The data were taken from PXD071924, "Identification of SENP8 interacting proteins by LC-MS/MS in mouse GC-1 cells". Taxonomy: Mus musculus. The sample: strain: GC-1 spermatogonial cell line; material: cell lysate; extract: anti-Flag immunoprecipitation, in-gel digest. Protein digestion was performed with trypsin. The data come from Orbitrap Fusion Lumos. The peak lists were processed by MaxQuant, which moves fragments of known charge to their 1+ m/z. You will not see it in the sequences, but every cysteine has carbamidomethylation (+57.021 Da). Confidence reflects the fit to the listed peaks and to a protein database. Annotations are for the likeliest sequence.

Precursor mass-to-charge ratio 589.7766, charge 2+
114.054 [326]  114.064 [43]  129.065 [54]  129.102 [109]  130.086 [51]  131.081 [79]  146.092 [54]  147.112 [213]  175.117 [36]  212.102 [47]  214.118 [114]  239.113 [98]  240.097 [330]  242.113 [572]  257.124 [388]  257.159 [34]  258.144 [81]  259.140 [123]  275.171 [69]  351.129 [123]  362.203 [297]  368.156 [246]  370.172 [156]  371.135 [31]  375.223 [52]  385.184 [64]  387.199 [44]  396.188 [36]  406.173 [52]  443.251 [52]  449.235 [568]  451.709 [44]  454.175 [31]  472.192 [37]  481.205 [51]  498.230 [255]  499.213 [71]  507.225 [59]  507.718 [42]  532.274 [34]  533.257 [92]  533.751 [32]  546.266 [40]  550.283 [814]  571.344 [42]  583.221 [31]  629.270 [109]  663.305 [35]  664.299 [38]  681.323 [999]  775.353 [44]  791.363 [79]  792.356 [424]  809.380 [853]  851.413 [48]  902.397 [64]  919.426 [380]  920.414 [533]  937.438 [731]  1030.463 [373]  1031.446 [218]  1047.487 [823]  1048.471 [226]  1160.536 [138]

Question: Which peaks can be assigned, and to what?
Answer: 147.11 y1+ +K | 275.17 y2+ +Q | 362.20 y3+ +S | 449.24 y4+ +S | 550.28 y5+ +T | 681.32 y6+ +M | 809.38 y7+ +Q | 937.44 y8+ +Q | 533.26 y9++ +Q | 114.05 b1+ +(ac)-A | 242.11 b2+ +Q | 370.17 b3+ +Q | 498.23 b4+ +Q | 629.27 b5+ +M | 129.10 y1-H2O+ | 130.09 y1-NH3+ | 257.16 y2-H2O+ | 258.14 y2-NH3+ | 532.27 y5-H2O+ | 663.31 y6-H2O+ | 664.30 y6-NH3+ | 791.36 y7-H2O+ | 792.36 y7-NH3+ | 396.19 y7-H2O++ | 919.43 y8-H2O+ | 920.41 y8-NH3+ | 1047.49 y9-H2O+ | 1048.47 y9-NH3+ | 481.21 b4-NH3+ | 214.12 a2+ | 257.12 int QQ | 385.18 int QQQ

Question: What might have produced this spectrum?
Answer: (ac)-AQQQMTSSQK
Posterior probability: 99%
Other possibilities: n/a

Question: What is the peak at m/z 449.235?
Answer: The m/z 449.235 peak is y4+, meaning the last 4 residues (SSQK), charge 1+.

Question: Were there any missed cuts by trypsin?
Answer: No site was missed.